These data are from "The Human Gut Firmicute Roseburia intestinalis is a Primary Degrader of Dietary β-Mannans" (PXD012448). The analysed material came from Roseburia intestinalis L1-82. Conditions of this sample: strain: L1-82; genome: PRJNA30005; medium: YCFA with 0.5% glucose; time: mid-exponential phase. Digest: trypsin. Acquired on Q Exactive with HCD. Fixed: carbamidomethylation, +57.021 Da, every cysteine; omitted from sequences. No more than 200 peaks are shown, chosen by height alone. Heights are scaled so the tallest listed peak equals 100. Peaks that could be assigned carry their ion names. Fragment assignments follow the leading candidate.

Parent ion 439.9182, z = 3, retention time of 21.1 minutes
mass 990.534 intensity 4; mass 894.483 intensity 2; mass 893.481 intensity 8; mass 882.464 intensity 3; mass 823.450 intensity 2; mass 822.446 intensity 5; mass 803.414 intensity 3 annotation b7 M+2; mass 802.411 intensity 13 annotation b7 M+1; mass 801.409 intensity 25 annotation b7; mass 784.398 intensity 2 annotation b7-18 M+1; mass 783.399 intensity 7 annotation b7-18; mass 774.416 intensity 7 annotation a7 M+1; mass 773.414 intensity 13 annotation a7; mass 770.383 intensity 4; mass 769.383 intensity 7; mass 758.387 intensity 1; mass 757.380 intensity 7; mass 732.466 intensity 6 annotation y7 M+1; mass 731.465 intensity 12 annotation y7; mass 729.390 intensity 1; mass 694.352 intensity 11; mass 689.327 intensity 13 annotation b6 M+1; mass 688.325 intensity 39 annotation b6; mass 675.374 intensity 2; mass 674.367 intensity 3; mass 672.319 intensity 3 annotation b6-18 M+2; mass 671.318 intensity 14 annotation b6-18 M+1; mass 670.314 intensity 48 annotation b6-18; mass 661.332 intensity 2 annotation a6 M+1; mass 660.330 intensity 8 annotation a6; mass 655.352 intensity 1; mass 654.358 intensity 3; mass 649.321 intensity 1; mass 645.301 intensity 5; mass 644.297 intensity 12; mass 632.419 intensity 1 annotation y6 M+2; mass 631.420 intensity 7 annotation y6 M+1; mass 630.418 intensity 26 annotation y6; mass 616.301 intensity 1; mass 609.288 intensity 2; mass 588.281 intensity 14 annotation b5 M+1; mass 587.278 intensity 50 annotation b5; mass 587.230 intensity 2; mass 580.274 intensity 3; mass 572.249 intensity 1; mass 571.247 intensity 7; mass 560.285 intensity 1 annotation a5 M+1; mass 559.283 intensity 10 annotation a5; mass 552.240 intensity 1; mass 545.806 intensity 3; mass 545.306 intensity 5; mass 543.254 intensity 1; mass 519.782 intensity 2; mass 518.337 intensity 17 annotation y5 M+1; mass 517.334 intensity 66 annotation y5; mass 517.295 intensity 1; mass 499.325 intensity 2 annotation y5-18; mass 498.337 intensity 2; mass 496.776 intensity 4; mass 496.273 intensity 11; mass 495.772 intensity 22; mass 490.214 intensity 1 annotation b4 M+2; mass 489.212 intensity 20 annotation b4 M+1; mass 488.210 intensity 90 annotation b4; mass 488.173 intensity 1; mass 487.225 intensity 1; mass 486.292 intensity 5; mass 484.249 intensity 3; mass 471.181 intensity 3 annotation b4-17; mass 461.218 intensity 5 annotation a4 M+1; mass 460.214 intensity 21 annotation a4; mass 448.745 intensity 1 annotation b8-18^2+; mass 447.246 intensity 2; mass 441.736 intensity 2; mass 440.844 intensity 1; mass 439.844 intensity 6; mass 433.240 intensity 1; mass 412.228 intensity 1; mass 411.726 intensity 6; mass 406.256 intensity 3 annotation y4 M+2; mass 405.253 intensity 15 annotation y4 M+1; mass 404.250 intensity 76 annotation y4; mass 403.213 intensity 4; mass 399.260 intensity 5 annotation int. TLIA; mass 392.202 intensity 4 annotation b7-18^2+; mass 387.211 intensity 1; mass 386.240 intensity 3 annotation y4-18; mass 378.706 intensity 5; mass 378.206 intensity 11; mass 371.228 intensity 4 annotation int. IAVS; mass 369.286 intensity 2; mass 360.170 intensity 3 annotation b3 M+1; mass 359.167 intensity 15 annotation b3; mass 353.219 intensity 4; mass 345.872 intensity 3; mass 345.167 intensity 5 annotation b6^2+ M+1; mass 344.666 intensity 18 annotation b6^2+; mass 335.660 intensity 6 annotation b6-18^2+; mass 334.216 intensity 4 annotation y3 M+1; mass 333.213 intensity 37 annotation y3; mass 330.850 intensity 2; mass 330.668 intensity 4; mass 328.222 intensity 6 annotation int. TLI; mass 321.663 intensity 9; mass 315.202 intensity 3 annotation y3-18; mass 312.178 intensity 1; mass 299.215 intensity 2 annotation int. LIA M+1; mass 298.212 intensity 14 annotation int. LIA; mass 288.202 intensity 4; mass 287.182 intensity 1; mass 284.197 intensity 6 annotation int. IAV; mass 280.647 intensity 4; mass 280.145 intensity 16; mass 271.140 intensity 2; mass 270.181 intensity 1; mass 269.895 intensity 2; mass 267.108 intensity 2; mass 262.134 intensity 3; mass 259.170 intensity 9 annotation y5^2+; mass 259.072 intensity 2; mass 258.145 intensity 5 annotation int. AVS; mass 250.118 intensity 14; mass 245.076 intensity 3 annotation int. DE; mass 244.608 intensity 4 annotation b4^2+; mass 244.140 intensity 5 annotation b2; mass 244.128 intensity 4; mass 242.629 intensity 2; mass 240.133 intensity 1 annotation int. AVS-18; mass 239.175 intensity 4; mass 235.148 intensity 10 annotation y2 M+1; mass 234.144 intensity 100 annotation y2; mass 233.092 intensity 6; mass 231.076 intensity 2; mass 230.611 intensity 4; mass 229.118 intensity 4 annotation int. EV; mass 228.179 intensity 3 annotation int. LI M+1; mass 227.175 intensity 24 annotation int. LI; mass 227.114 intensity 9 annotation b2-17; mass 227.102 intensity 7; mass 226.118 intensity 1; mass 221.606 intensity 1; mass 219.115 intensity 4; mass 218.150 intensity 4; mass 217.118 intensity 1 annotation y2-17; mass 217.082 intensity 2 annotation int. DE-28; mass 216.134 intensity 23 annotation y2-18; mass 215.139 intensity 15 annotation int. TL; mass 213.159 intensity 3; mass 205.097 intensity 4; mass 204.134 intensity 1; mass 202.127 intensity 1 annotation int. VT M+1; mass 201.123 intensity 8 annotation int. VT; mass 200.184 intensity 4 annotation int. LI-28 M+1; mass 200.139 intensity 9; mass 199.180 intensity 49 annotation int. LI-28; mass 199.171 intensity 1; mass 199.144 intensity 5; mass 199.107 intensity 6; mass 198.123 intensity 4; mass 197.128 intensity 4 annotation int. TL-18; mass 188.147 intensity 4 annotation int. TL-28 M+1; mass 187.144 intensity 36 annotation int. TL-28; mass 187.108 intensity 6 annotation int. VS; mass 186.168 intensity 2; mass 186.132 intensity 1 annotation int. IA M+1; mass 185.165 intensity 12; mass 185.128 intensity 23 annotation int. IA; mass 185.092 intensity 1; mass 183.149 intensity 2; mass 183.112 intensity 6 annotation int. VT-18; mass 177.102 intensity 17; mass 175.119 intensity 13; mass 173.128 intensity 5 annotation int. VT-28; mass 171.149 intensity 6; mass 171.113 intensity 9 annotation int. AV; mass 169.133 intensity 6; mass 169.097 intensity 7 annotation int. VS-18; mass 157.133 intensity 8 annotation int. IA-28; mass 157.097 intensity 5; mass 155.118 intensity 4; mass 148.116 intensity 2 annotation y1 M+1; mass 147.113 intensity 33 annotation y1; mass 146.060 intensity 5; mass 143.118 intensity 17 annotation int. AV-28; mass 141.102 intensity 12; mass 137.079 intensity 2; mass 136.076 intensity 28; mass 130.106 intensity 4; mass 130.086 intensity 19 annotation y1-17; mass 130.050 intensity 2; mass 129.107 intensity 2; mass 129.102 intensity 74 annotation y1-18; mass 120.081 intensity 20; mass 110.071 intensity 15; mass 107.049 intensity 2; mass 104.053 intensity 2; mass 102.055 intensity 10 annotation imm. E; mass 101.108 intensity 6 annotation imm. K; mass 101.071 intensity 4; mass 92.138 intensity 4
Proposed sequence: SRDEVTLIAVSK
Estimated confidence: 99%
Modifications: none | Formula: C56H100N16O20 | Share of listed intensity explained: 72% | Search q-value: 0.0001 | Measured neutral mass: 1316.733 Da | Order not shown by the fragments: S1-R2
Probable second peptide in the scan: NYGVLDGIHEAK [z=3] - 218.150 y2, 484.249 y4, 654.358 y6, 769.383 y7, 882.464 y8